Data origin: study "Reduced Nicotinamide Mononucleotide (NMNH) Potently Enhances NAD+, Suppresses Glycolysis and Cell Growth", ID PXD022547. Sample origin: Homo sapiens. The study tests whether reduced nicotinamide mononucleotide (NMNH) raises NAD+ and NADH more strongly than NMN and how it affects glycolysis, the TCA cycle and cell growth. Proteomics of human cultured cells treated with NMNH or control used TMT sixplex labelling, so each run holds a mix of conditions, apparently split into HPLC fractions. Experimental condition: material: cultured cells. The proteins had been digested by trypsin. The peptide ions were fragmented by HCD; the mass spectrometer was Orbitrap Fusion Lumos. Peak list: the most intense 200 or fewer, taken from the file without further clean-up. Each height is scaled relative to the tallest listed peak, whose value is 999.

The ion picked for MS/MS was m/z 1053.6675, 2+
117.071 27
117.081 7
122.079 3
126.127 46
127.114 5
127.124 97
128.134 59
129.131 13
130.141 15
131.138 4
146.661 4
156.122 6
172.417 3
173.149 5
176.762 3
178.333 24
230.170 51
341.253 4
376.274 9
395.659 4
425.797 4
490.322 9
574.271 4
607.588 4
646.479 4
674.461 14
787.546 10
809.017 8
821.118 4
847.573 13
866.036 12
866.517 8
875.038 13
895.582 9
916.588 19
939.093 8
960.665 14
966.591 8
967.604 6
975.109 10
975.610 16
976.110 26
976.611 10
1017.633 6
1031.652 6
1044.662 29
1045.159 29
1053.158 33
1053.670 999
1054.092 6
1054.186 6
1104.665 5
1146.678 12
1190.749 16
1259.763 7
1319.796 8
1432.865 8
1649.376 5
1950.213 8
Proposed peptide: (+229.16)-SK(+229.16)IETEIK(+229.16)NK(+229.16)
How sure: secure
PTMs: a TMT 6/10/11-plex tag on the N-terminus, a TMT 6/10/11-plex tag on K2, a TMT 6/10/11-plex tag on K8 and a TMT 6/10/11-plex tag on K10 | Elemental formula: C83[13C]16H172N18[15N]4O26 | Monoisotopic mass: 2105.3231 Da | Explained intensity: 84% | Bond coverage: 9 of 9 | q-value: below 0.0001 | Protein: Calcyclin-binding protein (CACYBP, Q9HB71) | Protein positions: 34-43 | Organism: Homo sapiens
Peak identities: reporter (126.127); reporter (127.124); reporter (128.134); reporter (129.131); reporter (130.141); reporter (131.138); cleaved tag (230.170); y1 (376.274); y2 (490.322); b2 (674.461); b3 (787.546); b8++ (809.017); y3 (847.573); b9++ (866.036); y9++ (895.582); b4 (916.588); y4 (960.665); b5 (1017.633); prec-H2O++ (1044.662); prec-H2O++ isotope (1045.159); prec++ (1053.670); b6 (1146.678); y6 (1190.749); b7 (1259.763); y7 (1319.796); y8 (1432.865)